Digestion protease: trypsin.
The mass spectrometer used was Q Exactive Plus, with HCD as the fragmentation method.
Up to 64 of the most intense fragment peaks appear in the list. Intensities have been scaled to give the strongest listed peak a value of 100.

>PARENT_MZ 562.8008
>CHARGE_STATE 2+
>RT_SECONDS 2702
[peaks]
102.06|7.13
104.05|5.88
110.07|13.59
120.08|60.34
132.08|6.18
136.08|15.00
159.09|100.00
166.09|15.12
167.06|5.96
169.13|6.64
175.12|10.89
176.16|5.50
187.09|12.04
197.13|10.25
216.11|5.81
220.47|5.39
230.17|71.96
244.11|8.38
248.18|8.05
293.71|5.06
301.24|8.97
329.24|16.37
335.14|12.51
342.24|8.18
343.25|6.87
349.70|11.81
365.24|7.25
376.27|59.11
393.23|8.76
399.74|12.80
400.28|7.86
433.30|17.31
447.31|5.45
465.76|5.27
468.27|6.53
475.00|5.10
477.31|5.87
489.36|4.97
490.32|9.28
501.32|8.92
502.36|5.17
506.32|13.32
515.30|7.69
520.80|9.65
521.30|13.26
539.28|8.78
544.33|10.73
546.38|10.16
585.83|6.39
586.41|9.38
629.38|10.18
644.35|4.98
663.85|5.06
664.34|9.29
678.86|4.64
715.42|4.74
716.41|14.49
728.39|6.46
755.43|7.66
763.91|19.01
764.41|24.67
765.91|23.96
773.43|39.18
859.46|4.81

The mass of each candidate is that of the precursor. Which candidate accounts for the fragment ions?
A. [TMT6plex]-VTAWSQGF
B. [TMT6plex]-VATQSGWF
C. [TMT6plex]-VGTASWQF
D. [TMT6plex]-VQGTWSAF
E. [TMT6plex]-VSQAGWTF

B, peptide [TMT6plex]-VATQSGWF. Tally of matched b and y ions: 3 for A, 7 for B, 2 for C, 2 for D and 3 for E.

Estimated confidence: very high
Marked peaks: immonium F = 120.08, immonium W = 159.09, y1 = 166.09, cleaved tag = 230.17, a1 = 301.24, b1 = 329.24, b2 = 400.28, b3 = 501.32, b4 = 629.38, b5 = 716.41, b6-H2O = 755.43, b6 = 773.43